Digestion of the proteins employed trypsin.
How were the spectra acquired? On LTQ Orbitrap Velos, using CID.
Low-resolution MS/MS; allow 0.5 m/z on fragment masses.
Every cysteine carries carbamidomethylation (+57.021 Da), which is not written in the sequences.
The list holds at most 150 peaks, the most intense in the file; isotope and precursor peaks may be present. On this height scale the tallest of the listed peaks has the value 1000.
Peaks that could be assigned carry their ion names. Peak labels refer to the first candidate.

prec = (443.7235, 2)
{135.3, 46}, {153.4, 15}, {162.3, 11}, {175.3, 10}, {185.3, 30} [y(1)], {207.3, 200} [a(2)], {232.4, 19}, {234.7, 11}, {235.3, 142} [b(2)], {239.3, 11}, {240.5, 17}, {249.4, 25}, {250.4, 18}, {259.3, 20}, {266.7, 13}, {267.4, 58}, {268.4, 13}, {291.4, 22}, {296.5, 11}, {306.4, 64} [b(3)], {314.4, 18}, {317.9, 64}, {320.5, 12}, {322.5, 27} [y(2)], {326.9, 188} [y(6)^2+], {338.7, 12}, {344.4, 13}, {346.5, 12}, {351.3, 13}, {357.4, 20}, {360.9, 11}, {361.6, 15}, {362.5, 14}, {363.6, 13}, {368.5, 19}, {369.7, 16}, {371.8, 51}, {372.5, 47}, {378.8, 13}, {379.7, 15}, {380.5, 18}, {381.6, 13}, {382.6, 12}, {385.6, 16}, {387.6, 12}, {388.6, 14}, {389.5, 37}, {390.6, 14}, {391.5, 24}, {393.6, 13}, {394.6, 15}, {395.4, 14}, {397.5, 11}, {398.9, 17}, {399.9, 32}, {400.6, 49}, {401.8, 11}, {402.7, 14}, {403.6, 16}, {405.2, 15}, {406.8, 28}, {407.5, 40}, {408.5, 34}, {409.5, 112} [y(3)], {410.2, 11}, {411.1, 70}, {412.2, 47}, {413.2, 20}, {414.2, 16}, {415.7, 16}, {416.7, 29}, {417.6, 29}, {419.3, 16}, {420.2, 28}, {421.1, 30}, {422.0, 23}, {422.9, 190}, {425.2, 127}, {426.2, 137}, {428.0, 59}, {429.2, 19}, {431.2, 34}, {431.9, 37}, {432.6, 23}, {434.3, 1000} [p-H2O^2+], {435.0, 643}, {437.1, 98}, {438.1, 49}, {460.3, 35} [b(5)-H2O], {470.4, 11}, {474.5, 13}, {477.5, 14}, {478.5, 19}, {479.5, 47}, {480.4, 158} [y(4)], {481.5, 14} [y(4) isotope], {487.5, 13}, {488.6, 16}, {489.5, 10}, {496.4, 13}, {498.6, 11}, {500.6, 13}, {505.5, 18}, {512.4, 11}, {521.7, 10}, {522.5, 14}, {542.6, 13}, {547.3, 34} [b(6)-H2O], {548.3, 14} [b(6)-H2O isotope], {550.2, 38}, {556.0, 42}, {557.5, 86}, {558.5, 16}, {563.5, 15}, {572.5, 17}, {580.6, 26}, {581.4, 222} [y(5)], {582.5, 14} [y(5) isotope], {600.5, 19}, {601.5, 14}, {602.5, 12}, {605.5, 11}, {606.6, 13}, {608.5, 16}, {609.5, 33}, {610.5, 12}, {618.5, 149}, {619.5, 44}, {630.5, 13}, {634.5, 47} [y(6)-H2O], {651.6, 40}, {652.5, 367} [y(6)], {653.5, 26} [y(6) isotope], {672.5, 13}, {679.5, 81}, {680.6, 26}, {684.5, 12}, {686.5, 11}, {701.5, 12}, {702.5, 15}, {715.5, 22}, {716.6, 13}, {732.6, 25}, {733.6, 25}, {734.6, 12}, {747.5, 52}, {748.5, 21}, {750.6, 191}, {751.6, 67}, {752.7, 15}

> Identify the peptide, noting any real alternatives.
1. SFATASHR[Label:13C(6)15N(4)] (0.99)